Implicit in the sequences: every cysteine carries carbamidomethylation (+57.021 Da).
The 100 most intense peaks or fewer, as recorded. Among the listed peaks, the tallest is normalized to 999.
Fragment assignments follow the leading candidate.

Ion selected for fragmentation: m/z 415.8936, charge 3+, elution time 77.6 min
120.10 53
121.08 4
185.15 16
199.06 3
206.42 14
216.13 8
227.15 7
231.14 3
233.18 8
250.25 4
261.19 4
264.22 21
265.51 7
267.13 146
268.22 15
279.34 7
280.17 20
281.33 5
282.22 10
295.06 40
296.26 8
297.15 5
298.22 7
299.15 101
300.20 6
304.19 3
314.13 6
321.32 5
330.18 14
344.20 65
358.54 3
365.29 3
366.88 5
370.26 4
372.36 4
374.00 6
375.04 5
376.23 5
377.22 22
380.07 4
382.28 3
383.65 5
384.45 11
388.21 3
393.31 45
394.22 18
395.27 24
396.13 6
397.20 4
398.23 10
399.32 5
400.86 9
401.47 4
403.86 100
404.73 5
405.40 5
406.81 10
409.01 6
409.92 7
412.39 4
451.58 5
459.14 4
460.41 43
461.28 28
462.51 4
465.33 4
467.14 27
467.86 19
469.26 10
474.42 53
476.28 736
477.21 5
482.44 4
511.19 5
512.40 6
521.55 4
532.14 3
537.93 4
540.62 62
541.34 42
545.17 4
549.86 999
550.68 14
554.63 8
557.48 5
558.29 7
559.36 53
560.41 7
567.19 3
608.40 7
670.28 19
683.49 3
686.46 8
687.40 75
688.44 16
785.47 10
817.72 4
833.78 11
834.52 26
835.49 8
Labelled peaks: 549.86 (y8^2); 476.28 (y7^2); 267.13 (a2); 299.15 (y2); 687.40 (b5); 344.20 (b5^2); 559.36 (y4); 474.42 (b7^2); 393.31 (y6^2); 295.06 (b2); 834.52 (b6); 395.27 (y3-NH3); 835.49 (b6 13C); 560.41 (y4 13C); 396.13 (y3-NH3 13C)
Candidate: FFR[+10.0083]PEFLNR[+10.0083]
Match confidence: 99%
Chemical formula: C47[13C]12H84N8[15N]8O13 | Bond coverage: 6 of 8 | Protein: ATP-dependent Clp protease ATP-binding subunit ClpL (clpL, Q99R88) | Protein positions: 593-601 | Taxon: Staphylococcus aureus | Stretches of unproven order: P4-E5, N8-R9

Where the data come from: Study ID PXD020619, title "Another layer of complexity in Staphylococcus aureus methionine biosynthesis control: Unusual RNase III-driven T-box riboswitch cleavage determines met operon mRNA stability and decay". Species sampled: Staphylococcus aureus subsp. aureus str. Newman. Proteolysis: trypsin. Frag. method: CID. MS2 resolution: low (0.5 m/z tolerance).